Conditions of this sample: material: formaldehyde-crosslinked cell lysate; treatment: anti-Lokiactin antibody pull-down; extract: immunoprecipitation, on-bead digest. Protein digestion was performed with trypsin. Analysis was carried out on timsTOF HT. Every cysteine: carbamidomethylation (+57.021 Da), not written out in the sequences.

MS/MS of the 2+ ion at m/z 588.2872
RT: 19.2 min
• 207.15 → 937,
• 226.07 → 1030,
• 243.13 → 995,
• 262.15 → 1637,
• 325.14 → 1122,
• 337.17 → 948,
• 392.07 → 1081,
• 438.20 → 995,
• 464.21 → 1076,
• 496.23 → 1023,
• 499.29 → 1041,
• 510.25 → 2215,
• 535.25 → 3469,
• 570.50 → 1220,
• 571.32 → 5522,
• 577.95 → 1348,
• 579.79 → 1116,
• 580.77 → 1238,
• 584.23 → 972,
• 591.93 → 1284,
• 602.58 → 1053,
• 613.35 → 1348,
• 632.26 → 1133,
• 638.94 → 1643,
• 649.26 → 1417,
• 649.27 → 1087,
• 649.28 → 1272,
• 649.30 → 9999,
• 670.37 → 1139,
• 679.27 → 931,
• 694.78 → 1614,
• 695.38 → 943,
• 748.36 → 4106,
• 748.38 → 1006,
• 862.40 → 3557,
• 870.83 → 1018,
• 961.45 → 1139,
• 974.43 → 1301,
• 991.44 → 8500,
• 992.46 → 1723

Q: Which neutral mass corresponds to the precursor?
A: A neutral mass of 1174.560 Da follows from (m/z − 1.00728) × 2.

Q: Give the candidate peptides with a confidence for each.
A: AIENVNASDSR
Posterior probability: 99%

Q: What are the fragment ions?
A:
649.30  y6
991.44  y9
748.36  y7
862.40  y8
535.25  y5
510.25  b5-NH3
262.15  y2
974.43  y9-NH3
632.26  y6-NH3
464.21  y4
496.23  y9^2

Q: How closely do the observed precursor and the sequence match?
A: The calculated m/z is 588.2862, so the error is +1.7 ppm.

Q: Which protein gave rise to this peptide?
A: N-acetyltransferase domain-containing protein (NEF87_002020, A0ABY6HQE9), residues 55 to 65.